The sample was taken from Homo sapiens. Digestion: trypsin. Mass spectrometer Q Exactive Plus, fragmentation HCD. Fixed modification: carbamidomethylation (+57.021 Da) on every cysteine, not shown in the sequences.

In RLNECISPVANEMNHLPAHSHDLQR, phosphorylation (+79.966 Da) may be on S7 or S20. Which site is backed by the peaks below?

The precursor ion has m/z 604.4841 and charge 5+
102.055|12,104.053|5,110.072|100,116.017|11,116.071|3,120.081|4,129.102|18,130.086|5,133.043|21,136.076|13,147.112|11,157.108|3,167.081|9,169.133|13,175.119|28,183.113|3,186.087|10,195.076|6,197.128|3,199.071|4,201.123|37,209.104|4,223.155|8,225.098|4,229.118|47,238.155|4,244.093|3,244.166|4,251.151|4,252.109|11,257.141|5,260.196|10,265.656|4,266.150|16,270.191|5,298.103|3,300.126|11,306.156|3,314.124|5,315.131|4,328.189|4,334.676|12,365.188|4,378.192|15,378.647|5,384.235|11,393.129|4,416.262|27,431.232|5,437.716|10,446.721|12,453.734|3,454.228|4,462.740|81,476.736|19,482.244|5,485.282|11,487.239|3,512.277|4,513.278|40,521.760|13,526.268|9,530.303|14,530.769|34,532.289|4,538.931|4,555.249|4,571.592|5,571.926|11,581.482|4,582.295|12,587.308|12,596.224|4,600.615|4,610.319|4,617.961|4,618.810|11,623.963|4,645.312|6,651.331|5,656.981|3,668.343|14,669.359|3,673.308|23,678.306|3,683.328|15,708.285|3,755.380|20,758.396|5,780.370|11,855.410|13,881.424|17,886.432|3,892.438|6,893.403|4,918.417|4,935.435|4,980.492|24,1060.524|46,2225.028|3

RLNECIS[+79.9663]PVANEMNHLPAHSHDLQR, modified at S7. y9²⁺ at 530.769, y6 at 755.380 and y9 at 1060.524 can be matched with the modification on S7, but not with it on S20.

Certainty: 0.99
Fragment matches: imm(H) = 110.07; int DL = 229.12; y9 = 1060.52; b4 = 513.28; int DL-CO = 201.12; y9²⁺ = 530.77; y1 = 175.12; y3 = 416.26; b5 = 673.31; imm(C(cam)) = 133.04; y6 = 755.38; b8-H3PO4²⁺ = 476.74; y4²⁺ = 266.15; y6²⁺ = 378.19; b12-H3PO4²⁺ = 683.33; y5 = 668.34; int PV-CO = 169.13; b7-H3PO4 = 855.41; y9-H2O²⁺ = 521.76; y10²⁺ = 587.31; y7²⁺ = 446.72; imm(E) = 102.06; y5²⁺ = 334.68; b3 = 384.24; a4 = 485.28; int NH = 252.11; b11-H3PO4²⁺ = 618.81; y7-H2O²⁺ = 437.72; int AN = 186.09; b9-H3PO4²⁺ = 526.27; int HL-CO = 223.16; y7 = 892.44; a5 = 645.31; y8²⁺ = 482.24; b4²⁺ = 257.14; b2 = 270.19; imm(M) = 104.05; y16²⁺ = 935.44; y16³⁺ = 623.96; int ANE = 315.13; int HS = 225.10; int HL = 251.15; int AH = 209.10; y17³⁺ = 656.98; y1-H2O = 157.11; int PAH = 306.16; int PV = 197.13; int NE = 244.09